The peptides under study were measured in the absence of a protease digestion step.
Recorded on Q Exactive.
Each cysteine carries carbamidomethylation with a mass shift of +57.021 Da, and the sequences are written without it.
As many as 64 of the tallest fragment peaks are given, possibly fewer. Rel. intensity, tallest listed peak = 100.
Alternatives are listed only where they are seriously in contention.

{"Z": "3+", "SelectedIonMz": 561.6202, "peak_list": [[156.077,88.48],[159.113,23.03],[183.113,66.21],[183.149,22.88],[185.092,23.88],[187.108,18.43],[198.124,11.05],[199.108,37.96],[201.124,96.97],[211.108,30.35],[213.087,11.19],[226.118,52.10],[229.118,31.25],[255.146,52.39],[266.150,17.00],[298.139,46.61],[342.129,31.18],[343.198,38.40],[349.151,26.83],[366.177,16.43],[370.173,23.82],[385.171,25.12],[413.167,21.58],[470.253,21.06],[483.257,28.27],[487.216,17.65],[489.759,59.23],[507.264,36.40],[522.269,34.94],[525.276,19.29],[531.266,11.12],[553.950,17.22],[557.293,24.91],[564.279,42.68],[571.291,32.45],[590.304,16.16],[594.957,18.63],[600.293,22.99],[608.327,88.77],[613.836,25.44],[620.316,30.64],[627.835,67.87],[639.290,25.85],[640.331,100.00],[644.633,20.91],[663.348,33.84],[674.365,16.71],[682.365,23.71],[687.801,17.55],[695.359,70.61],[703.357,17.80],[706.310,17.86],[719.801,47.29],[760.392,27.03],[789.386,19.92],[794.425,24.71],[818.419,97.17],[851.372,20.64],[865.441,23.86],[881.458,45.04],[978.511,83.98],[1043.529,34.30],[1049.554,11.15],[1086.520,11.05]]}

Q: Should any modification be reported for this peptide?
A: No, there is none to report.

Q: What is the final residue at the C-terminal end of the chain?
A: That is histidine (H).

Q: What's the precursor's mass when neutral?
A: That works out to 1681.839 Da: (m/z − 1.00728) × 3.

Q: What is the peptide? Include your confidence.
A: KVDPEAPQPTHIDVH 99%

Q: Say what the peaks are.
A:
156.077  y1
255.146  y2
298.139  int. PEA
342.129  int. DPE
343.198  b3
366.177  int. HID
370.173  y3
413.167  int. DPEA
483.257  y4
522.269  y9++
564.279  int. PTHID
620.316  y5
640.331  b6
663.348  int. PTHIDV
674.365  int. PQPTHI
703.357  y6-H2O
818.419  y7
865.441  b8
1043.529  y9

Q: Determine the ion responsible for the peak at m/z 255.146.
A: What appears at m/z 255.146 is y2, namely the last 2 residues (VH), charge 1+.

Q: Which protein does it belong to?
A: Transmembrane protein 176A (Tmem176a, Q9DCS1, Mus musculus), residues 12 to 26.

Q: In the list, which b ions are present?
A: b3, b6 and b8.

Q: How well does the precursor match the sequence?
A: The error is -2.1 ppm relative to the theoretical m/z of 561.6214.